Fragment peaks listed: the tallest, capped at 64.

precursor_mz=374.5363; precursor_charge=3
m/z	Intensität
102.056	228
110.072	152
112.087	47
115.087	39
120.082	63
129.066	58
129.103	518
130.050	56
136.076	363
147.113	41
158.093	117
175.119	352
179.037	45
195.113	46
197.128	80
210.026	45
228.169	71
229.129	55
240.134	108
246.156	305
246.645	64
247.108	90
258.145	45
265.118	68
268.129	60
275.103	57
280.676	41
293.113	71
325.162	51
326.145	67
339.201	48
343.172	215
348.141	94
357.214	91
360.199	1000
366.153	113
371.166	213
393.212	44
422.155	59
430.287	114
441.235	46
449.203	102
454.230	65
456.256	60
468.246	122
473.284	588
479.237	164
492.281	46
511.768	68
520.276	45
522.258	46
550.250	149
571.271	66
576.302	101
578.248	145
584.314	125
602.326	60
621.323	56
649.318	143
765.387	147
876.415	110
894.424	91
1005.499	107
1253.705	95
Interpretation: VKEYELNAR
Match probability: 99%
Elemental formula: C49H80N14O16
Calculated monoisotopic mass: 1120.5877 Da
Mass error: -0.5 ppm
Matched intensity: 63%
Bonds covered: 8 of 8
Protein match: Ribosomal L5P family Cterminus, putative (ACA1_061660, L8GZ94)
Residues: 103-111
Species: Acanthamoeba castellanii
Observed mass: 1120.587 Da
Ion assignments:
175.119	y1+
246.156	y2+
360.199	y3+
473.284	y4+
602.326	y5+
765.387	y6+
894.424	y7+
511.768	y8++
228.169	b2+
357.214	b3+
520.276	b4+
649.318	b5+
325.162	b5++
158.093	y1-NH3+
229.129	y2-NH3+
343.172	y3-NH3+
456.256	y4-NH3+
584.314	y5-H2O+
876.415	y7-H2O+
1005.499	y8-NH3+
339.201	b3-H2O+
492.281	a4+
621.323	a5+
240.134	internal KE-H2O
258.145	internal KE
265.118	internal EY-CO
275.103	internal EY-H2O
293.113	internal EY
422.155	internal EYE
550.250	internal KEYE
102.056	immonium E
112.087	immonium R-NH3
136.076	immonium Y

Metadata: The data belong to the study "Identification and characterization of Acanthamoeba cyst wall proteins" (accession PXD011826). This sample is of Acanthamoeba castellanii str. Neff origin. The sample was digested using trypsin.